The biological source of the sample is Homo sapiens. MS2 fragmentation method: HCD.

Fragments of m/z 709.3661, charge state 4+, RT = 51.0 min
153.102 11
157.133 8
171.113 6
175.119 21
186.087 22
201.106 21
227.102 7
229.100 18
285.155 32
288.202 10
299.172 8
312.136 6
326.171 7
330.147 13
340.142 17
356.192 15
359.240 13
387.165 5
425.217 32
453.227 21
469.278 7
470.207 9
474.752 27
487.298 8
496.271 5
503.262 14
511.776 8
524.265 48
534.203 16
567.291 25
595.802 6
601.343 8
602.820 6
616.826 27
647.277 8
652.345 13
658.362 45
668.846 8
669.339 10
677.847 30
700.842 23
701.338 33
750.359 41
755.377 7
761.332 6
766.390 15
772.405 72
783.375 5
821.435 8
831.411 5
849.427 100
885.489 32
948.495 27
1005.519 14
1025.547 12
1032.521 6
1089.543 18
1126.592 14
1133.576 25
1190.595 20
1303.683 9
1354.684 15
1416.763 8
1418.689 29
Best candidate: MAHIAPEVVGQVAIPMTGM[Oxidation]INGNQAIR
ID confidence: 99%
Other candidates: nothing close
Mods: oxidation on M19; Calculated monoisotopic mass: 2833.4401 Da; Precursor mass error: -1.7 ppm; Matched intensity: 90%; Bonds covered: 22 of 26; From protein: Bcl-2-like protein 15 (BCL2L15, Q5TBC7); Protein positions: 123-149; Observed mass: 2833.435 Da; Residues the ladder does not order: M1-H3, P6-E7, P15-M16
Peak assignments: y1+ = 175.119, y2+ = 288.202, y3+ = 359.240, y4+ = 487.298, y5+ = 601.343, y6+ = 658.362, y7+ = 772.405, y8+ = 885.489, y9+ = 1032.521, y10+ = 1089.543, y11+ = 1190.595, y11++ = 595.802, y13+ = 1418.689, y14++ = 766.390, b3+ = 340.142, b4+ = 453.227, b5+ = 524.265, b7+ = 750.359, b8+ = 849.427, b8++ = 425.217, b9+ = 948.495, b9++ = 474.752, b10+ = 1005.519, b10++ = 503.262, b11+ = 1133.576, b11++ = 567.291, b12++ = 616.826, b13+ = 1303.683, b13++ = 652.345, b14+ = 1416.763, y7-NH3+ = 755.377, y10-CH4SO+ = 1025.547, y11-CH4SO+ = 1126.592, y13-CH4SO+ = 1354.684, y13-H2O++ = 700.842, y13-NH3++ = 701.338, b8-H2O+ = 831.411, a5+ = 496.271, a8+ = 821.435, internal VA = 171.113, internal GQ = 186.087, internal PM-CO = 201.106, internal PE = 227.102, internal PM = 229.100, internal VGQ = 285.155, internal QVA = 299.172, internal PMT-H2O = 312.136, internal PEV = 326.171, internal PMT = 330.147, internal GQVA = 356.192, internal PMTGM[Oxidation] = 534.203